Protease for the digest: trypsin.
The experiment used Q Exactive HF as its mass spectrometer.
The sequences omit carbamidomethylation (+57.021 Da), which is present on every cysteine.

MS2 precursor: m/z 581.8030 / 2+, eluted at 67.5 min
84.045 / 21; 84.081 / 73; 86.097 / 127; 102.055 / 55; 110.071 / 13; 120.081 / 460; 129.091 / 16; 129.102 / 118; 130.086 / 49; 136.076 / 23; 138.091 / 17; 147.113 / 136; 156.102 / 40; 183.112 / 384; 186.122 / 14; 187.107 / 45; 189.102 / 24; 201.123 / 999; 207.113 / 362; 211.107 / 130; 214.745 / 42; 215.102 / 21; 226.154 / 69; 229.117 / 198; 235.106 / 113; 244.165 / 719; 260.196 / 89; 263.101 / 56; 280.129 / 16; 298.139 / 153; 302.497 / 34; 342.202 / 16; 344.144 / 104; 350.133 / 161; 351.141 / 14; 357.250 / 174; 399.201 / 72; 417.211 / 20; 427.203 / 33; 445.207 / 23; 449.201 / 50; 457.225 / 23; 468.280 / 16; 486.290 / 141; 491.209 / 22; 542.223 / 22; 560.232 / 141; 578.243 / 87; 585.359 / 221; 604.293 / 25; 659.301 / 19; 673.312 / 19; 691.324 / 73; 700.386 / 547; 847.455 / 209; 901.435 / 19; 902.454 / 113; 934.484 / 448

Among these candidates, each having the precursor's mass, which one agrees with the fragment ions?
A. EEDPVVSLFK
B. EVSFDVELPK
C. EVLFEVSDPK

Answer: B
b and y ion matches: 1 for A, 10 for B and 5 for C.

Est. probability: 99%
Ion assignments: E-18 immonium (84.045); K-17 immonium (84.081); L/I immonium (86.097); a1 (102.055); F immonium (120.081); y1-18 (129.102); y1-17 (130.086); y1 (147.113); VS internal (187.107); a2 (201.123); SF-28 internal (207.113); b2-18 (211.107); DV internal (215.102); y2-18 (226.154); b2 (229.117); SF internal (235.106); y2 (244.165); FD internal (263.101); b3-18 (298.139); VEL internal (342.202); DVE internal (344.144); SFD internal (350.133); y3 (357.250); b4-18 (445.207); VSFD internal (449.201); DVEL internal (457.225); y4-18 (468.280); y4 (486.290); FDVE internal (491.209); b5-18 (560.232); b5 (578.243); y5 (585.359); b6-18 (659.301); y6 (700.386); y7 (847.455); b8-18 (901.435); y8 (934.484)